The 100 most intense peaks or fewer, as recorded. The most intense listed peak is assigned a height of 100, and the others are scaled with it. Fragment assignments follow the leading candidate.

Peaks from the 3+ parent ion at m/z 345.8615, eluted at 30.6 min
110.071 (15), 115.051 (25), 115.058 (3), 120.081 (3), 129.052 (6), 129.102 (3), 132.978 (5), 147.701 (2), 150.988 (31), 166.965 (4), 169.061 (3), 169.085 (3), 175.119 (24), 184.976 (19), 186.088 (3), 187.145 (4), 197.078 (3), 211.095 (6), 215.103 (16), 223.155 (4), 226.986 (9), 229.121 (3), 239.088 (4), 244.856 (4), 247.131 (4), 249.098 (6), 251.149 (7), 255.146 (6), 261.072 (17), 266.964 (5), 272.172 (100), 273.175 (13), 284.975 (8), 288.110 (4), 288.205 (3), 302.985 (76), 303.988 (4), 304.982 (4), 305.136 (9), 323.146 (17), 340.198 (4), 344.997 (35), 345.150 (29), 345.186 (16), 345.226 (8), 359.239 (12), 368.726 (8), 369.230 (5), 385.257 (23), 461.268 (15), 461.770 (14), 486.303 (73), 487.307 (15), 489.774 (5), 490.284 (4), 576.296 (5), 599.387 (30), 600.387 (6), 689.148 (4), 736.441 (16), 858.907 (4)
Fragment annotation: y2 = 272.17 | y4 = 486.30 | y5 = 599.39 | b2 = 115.05 | y1 = 175.12 | y3 = 385.26 | internal-GQH = 323.15 | y6 = 736.44 | H immonium = 110.07 | y4 isotope = 487.31 | y8 2+ = 461.27 | y8 2+ isotope = 461.77 | y2 isotope = 273.18 | y6 2+ = 368.73 | internal-HI = 251.15 | y2-NH3 = 255.15 | y5 isotope = 600.39 | y9 2+ = 489.77 | y6 2+ isotope = 369.23 | internal-HI-CO = 223.16 | internal-GQ = 186.09
Likeliest peptide: GGGQHITIPR
ID confidence: 99%
Error: +0.5 ppm
Cleavages seen: 8 of 9
Protein's organism: Homo sapiens
Measured neutral mass: 1034.563 Da
Order not shown by the fragments: G3-Q4

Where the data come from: Sampled organism(s): Homo sapiens. Which fragmentation method? HCD.